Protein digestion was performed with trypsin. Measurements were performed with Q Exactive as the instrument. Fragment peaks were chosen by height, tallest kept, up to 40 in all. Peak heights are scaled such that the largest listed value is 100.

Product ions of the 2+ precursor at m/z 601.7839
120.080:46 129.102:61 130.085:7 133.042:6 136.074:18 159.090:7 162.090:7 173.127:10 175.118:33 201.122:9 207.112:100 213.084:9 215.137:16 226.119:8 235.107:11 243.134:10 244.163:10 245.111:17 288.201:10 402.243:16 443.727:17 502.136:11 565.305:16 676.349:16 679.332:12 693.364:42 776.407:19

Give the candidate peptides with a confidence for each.
SFQM(ox)QYNLR - almost certain

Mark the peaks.
120.080 -> F immonium | 136.074 -> Y immonium | 175.118 -> y1 | 207.112 -> a2 | 235.107 -> b2 | 288.201 -> y2 | 402.243 -> y3 | 565.305 -> y4 | 693.364 -> y5

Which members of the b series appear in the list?
b2.

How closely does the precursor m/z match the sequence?
Using the theoretical m/z of 601.7848, one obtains an error of -1.5 ppm.

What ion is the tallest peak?
m/z 207.112 corresponds to a2, i.e. the first 2 residues (SF), charge 1+, minus CO.

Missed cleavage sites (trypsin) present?
No site was missed.